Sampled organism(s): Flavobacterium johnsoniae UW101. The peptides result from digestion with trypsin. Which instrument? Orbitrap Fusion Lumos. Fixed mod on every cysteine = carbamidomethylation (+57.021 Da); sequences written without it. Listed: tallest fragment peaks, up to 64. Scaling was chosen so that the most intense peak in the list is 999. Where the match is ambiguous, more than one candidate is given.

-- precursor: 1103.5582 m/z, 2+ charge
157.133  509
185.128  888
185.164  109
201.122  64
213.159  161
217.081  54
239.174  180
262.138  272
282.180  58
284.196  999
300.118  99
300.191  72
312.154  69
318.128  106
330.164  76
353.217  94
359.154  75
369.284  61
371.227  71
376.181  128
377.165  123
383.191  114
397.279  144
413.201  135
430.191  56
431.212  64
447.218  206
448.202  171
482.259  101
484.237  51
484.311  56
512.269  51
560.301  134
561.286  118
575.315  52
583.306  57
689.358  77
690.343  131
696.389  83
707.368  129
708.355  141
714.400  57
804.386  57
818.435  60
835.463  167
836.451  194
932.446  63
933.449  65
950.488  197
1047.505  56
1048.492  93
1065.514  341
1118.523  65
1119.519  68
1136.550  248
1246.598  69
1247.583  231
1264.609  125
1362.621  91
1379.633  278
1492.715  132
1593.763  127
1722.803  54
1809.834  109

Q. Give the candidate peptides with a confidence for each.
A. AIVLSETLDQAN[Deamidated]DKFLANDK
Estimated confidence: 98%

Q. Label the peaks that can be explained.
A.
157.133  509 [a2]
185.128  888 [b2]
185.164  109 [IV-CO internal]
201.122  64 [LS internal]
213.159  161 [IV internal]
217.081  54 [SE internal]
239.174  180 [?]
262.138  272 [y2]
282.180  58 [VLS-H2O internal]
284.196  999 [b3]
300.118  99 [SET-H2O internal]
300.191  72 [VLS internal]
312.154  69 [LSE-H2O internal]
318.128  106 [SET internal]
330.164  76 [LSE internal]
353.217  94 [?]
359.154  75 [y3-NH3]
369.284  61 [a4]
371.227  71 [?]
376.181  128 [y3]
377.165  123 [?]
383.191  114 [?]
397.279  144 [b4]
413.201  135 [?]
430.191  56 [y4-NH3]
431.212  64 [LSET internal]
447.218  206 [y4]
448.202  171 [?]
482.259  101 [?]
484.237  51 [?]
484.311  56 [b5]
512.269  51 [?]
560.301  134 [y5]
561.286  118 [?]
575.315  52 [?]
583.306  57 [?]
689.358  77 [y6-H2O]
690.343  131 [y6-NH3]
696.389  83 [b7-H2O]
707.368  129 [y6]
708.355  141 [?]
714.400  57 [b7]
804.386  57 [?]
818.435  60 [y7-NH3]
835.463  167 [y7]
836.451  194 [?]
932.446  63 [?]
933.449  65 [?]
950.488  197 [y8]
1047.505  56 [y9-H2O]
1048.492  93 [y9-NH3]
1065.514  341 [y9]
1118.523  65 [?]
1119.519  68 [y10-NH3]
1136.550  248 [y10]
1246.598  69 [y11-H2O]
1247.583  231 [y11-NH3]
1264.609  125 [y11]
1362.621  91 [y12-NH3]
1379.633  278 [y12]
1492.715  132 [y13]
1593.763  127 [y14]
1722.803  54 [y15]
1809.834  109 [y16]

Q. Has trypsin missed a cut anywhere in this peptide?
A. Yes, 1; the enzyme did not cut after K14.

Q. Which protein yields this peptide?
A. Isocitrate dehydrogenase [NADP] (Fjoh_2181, A5FHV4), residues 625 to 644.

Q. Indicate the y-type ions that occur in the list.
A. y2, y3, y4, y5, y6, y7, y8, y9, y10, y11, y12, y13, y14, y15 and y16.

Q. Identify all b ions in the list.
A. b2, b3, b4, b5 and b7.